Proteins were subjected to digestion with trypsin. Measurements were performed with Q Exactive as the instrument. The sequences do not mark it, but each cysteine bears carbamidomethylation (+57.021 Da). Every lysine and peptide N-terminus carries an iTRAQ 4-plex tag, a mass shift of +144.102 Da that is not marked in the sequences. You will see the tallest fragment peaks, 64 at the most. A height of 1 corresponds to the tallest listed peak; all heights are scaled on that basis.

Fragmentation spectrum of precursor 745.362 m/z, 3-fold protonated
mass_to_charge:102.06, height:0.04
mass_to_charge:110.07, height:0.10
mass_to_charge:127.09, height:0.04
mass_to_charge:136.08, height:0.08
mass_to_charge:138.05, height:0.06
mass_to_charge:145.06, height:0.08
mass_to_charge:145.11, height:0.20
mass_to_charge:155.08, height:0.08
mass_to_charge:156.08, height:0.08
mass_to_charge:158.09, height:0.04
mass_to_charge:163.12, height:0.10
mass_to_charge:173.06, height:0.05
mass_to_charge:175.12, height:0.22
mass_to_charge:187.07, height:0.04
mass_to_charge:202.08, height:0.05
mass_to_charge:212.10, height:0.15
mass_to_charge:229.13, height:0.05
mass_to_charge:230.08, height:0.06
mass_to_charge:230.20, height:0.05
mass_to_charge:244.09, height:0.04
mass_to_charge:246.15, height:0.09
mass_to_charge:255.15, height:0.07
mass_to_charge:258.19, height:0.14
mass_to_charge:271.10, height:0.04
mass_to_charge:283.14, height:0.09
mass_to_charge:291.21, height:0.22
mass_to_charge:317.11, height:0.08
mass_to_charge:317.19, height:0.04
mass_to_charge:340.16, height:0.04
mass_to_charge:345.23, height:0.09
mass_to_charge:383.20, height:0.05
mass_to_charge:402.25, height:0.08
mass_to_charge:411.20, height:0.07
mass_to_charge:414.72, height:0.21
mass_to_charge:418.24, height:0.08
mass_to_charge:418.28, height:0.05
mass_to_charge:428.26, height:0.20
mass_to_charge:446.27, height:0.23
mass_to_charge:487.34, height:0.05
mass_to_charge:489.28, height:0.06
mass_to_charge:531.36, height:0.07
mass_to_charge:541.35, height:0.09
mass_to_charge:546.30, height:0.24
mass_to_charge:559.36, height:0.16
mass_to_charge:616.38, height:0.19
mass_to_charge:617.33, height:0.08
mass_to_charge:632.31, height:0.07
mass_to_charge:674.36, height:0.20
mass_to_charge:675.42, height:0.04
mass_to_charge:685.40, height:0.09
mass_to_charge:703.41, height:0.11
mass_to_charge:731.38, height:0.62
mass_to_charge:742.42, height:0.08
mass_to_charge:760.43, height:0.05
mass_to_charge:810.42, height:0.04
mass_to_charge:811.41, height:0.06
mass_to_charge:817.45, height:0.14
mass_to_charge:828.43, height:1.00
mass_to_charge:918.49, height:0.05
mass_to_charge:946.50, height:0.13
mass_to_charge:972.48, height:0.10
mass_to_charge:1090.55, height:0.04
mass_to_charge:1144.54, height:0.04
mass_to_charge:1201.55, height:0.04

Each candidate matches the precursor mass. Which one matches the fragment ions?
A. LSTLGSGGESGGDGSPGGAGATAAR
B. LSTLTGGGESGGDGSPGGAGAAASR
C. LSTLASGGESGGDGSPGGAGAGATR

Answer: A, LSTLGSGGESGGDGSPGGAGATAAR. b and y ions matched in the spectrum: 24 for A, 5 for B and 5 for C.

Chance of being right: 99%
Fragment matches: y1 at 175.12, y2 at 246.15, y3 at 317.19, y4 at 418.24, y5 at 489.28, y6 at 546.30, y7 at 617.33, y8 at 674.36, y9 at 731.38, y10 at 828.43, y10^2 at 414.72, y12 at 972.48, y14 at 1144.54, y15 at 1201.55, b1 at 258.19, b2 at 345.23, b3 at 446.27, b4 at 559.36, b5 at 616.38, b6 at 703.41, b7 at 760.43, b8 at 817.45, b9 at 946.50, b11 at 1090.55, y1-NH3 at 158.09, y2-NH3 at 229.13, y10-H2O at 810.42, y10-NH3 at 811.41, b3-H2O at 428.26, b4-H2O at 541.35, b6-H2O at 685.40, b7-H2O at 742.42, a1 at 230.20, a3 at 418.28, a4 at 531.36, a6 at 675.42, a9 at 918.49, PG-CO internal at 127.09, GS internal at 145.06, PG internal at 155.08, GD internal at 173.06, GE internal at 187.07, GSG internal at 202.08, PGG internal at 212.10, GGD internal at 230.08, GGE internal at 244.09, PGGA internal at 283.14, SGGD internal at 317.11, PGGAG internal at 340.16, PGGAGA internal at 411.20, imm E at 102.06, tag ion at 145.11